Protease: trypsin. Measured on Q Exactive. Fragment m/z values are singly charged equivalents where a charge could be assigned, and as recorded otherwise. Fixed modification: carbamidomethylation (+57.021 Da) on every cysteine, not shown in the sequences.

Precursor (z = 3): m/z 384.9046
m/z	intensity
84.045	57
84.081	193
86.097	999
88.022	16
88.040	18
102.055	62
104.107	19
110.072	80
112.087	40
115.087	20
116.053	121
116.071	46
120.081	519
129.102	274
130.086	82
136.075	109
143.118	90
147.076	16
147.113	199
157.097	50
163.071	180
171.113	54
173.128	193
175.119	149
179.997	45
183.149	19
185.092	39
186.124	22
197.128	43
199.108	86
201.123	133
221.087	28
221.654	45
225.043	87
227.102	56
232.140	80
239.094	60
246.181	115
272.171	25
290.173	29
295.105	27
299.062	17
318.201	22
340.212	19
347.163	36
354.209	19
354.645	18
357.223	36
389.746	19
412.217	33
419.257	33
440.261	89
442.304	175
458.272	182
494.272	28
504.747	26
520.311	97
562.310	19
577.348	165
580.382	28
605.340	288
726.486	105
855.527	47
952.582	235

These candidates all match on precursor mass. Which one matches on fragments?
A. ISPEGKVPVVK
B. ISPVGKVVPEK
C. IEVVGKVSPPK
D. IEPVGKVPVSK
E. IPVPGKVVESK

The answer is ISPEGKVPVVK, option A. Count of matched b and y ions: 10 for A, 5 for B, 3 for C, 2 for D and 2 for E.

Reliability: 0.99
Labelled peaks: 84.05 imm(E-H2O), 84.08 imm(K-NH3), 86.10 imm(L/I), 102.06 imm(E), 129.10 y1-H2O, 130.09 y1-NH3, 147.11 y1, 173.13 y3 2+, 201.12 b2, 221.65 y4 2+, 246.18 y2, 318.20 y9 3+, 412.22 int(PEGK), 442.30 y4, 520.31 y10 2+, 726.49 y7, 855.53 y8, 952.58 y9